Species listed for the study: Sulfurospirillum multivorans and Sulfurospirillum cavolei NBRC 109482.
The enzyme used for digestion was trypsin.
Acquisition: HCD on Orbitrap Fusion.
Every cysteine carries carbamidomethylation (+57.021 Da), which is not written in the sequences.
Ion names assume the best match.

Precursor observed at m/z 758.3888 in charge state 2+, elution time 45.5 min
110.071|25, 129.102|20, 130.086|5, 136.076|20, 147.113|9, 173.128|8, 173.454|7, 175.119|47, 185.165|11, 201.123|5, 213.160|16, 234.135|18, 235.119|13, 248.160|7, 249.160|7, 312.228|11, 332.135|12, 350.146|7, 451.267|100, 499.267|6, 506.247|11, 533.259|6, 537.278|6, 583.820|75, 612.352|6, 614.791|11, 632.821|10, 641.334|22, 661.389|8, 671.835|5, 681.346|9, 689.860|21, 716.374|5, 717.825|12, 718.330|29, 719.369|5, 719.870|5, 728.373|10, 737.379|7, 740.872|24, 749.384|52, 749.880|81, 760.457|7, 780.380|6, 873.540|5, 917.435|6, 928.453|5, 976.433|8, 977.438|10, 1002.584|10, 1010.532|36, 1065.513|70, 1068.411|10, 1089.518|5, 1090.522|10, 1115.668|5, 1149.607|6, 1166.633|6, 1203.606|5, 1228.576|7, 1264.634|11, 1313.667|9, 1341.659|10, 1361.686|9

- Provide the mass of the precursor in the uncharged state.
  1514.763 Da, from (m/z − 1.00728) × 2.

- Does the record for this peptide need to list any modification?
  No, none.

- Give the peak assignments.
  175.119 y1 +R, 451.267 y3 +YI, 1010.532 y8, 1166.633 y9 +R, 583.820 y9^2+, 641.334 y10^2+ +D, 689.860 y11^2+ +P, 235.119 b2 +HP, 350.146 b3 +D, 506.247 b4 +R, 1065.513 b9, 533.259 b9^2+, 1228.576 b10 +Y, 614.791 b10^2+, 1341.659 b11 +I, 1149.607 y9-NH3, 1264.634 y10-NH3, 632.821 y10-NH3^2+, 1361.686 y11-NH3, 681.346 y11-NH3^2+, 332.135 b3-H2O, 1313.667 a11, 749.384 precursor-H2O^2+, 749.880 precursor-NH3^2+, 110.071 imm. H, 136.076 imm. Y

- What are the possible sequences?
  HPDRPYALDYIR [99%]
Likely co-fragmented peptide: IGETIEIVGIKDTK (2+), giving 147.113 y1, 248.160 y2, 661.389 y6, 760.457 y7, 873.540 y8, 1002.584 y9, 1115.668 y10